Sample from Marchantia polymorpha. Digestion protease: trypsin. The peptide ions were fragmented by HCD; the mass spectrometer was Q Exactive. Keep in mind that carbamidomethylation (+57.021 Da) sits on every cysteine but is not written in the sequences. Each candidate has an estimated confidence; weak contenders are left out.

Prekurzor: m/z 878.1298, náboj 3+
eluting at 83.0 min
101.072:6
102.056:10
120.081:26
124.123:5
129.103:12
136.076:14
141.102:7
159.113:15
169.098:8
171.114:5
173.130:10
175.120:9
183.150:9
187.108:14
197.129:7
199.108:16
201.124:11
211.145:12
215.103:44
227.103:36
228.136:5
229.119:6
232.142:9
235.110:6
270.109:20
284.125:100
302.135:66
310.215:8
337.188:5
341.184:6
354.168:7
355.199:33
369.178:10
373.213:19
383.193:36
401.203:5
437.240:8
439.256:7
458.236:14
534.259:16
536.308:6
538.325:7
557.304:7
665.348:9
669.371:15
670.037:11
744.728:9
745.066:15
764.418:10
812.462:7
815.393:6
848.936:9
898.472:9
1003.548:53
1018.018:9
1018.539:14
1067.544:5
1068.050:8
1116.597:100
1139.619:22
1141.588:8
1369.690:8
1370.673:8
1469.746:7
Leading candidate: VDSVPEPLVEVVTEPKVEEVPEGR
Probability: 99%
Modifications: none
Calculated mass: 2631.3643 Da
Precursor mass error: +1.2 ppm
Intensity explained: 70%
Bonds covered: 14 of 23
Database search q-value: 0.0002
Measured neutral mass: 2631.368 Da
Ion assignments: 102.06 -> imm. E, 173.13 -> int(VT-CO), 175.12 -> y1+, 183.15 -> int(PL-CO), 187.11 -> a2+, 197.13 -> int(VP), 199.11 -> int(PE-CO), 201.12 -> int(VT), 211.15 -> int(PL), 215.10 -> b2+, 227.10 -> int(PE), 229.12 -> int(VE), 232.14 -> y2+, 284.13 -> b3-H2O+, 302.14 -> b3+, 310.22 -> int(PLV), 337.19 -> int(EPK-H2O), 355.20 -> int(EPK), 383.19 -> b4-H2O+, 401.20 -> b4+, 437.24 -> int(PEPL), 439.26 -> int(EPLV), 458.24 -> y4+, 536.31 -> int(PEPLV), 538.33 -> int(PLVEV), 557.30 -> y5+, 665.35 -> int(PEPLVE), 815.39 -> y7+, 848.94 -> y15++, 898.47 -> y16++, 1003.55 -> y18++, 1068.05 -> y19++, 1116.60 -> y20++, 1139.62 -> y10+, 1369.69 -> y12+